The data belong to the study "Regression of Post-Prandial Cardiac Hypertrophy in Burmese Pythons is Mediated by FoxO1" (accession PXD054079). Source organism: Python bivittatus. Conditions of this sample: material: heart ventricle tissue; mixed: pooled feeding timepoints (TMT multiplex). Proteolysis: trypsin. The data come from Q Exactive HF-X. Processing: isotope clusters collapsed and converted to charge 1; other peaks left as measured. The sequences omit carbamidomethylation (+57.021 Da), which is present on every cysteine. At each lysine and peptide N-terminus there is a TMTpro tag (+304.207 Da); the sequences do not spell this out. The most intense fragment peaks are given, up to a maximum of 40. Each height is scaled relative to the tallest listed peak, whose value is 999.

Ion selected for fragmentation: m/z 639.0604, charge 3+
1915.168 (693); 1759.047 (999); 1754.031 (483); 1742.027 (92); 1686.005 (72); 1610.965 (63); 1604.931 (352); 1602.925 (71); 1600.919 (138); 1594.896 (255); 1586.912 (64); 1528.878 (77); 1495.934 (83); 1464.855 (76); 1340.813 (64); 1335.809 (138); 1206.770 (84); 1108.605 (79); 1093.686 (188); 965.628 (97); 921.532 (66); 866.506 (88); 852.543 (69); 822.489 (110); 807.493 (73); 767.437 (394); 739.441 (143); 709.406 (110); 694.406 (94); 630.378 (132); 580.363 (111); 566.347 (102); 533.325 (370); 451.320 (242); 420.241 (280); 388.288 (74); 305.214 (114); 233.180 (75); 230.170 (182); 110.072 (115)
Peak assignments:
- tag ion, 305.214
- b1, 420.241
- y1, 451.320
- b2, 533.325
- y2, 580.363
- y4, 822.489
- b3, 965.628
- b4, 1093.686
- b6, 1335.809
- b7, 1464.855
- y7, 1495.934
- p, 1915.168
Candidate: DIKQEIEK
Confidence: favoured, 80%
Alternatives: DKLQEELK [outside chance, 5%]
Observed mass: 1914.159 Da